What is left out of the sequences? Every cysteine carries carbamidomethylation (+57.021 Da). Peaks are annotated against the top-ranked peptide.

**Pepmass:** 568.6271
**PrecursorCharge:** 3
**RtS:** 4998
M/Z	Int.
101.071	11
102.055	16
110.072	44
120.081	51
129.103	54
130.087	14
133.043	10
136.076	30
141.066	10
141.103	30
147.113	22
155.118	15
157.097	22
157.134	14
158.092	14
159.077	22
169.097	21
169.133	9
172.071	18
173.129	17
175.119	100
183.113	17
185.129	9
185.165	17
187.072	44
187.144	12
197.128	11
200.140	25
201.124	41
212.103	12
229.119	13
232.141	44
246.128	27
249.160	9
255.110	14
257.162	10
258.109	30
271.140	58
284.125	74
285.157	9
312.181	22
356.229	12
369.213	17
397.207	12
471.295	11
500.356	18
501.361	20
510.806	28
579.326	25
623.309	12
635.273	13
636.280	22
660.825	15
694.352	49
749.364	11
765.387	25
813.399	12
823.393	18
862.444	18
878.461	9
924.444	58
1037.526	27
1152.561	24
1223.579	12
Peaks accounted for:
  175.119 y1
  579.326 y4
  694.352 y5
  823.393 y6
  924.444 y7
  1037.526 y8
  1152.561 y9
  660.825 y11++
  157.097 b2
  271.140 b3
  765.387 b14++
  158.092 y1-NH3
  129.103 a2
  284.125 int. PAD
  285.157 int. GNL
  397.207 int. LPAD
  102.055 imm(E)
  120.081 imm(F)
Peptide call: VGNLPADITEDEFKR
ID confidence: 99%
Other possibilities: none in contention
Molecular formula: C74H118N20O26
Calculated monoisotopic mass: 1702.8526 Da
Precursor error: +4.0 ppm
Backbone bonds with an ion: 10 of 14
Source protein: Splicing factor, proline- and glutamine-rich (SFPQ, P23246)
Position in protein: 301-315
Observed mass: 1702.859 Da
Order not shown by the fragments: V1-G2, P5-A6, E12-K14

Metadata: Species of origin: Homo sapiens. Conditions of this sample: strain: HUVEC (primary human umbilical vein endothelial cells); material: endothelial cells; treatment: interleukin 1-beta; extract: nuclear protein fraction; method: label-free DDA, Q Exactive. Fragmentation used: HCD.